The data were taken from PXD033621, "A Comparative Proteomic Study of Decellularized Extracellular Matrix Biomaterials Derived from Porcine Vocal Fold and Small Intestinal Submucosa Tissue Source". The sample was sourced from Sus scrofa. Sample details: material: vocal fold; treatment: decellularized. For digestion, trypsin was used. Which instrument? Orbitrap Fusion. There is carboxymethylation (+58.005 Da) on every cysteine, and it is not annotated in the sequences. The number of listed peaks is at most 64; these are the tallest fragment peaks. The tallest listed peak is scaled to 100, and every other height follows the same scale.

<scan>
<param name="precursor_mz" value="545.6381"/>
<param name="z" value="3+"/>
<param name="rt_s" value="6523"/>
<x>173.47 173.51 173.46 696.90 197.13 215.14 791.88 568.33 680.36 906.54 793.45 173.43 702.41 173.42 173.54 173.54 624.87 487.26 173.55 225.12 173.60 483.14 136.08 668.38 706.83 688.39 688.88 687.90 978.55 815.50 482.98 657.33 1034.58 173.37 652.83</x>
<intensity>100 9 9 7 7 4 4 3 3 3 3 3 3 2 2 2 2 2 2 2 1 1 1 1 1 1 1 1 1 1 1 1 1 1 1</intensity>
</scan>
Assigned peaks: 680.36 -> y5, 793.45 -> y6 +I, 906.54 -> y7 +L, 1034.58 -> y8 +Q, 568.33 -> y9^2 +T, 624.87 -> y10^2 +L, 668.38 -> y11^2 +S, 696.90 -> y12^2 +G, 687.90 -> y12-H2O^2, 688.39 -> y12-NH3^2, 225.12 -> b2-H2O, 215.14 -> a2
Leading candidate: EIGSLTQLIEEFKK
Confidence in the match: 99%
Elemental formula: C74H123N17O24; Monoisotopic mass: 1633.8927 Da; Precursor mass error: -0.1 ppm; Explained intensity: 17%; Cleavages seen: 8 of 13; Order not fixed by the main ion series: E1-I2, E10-K14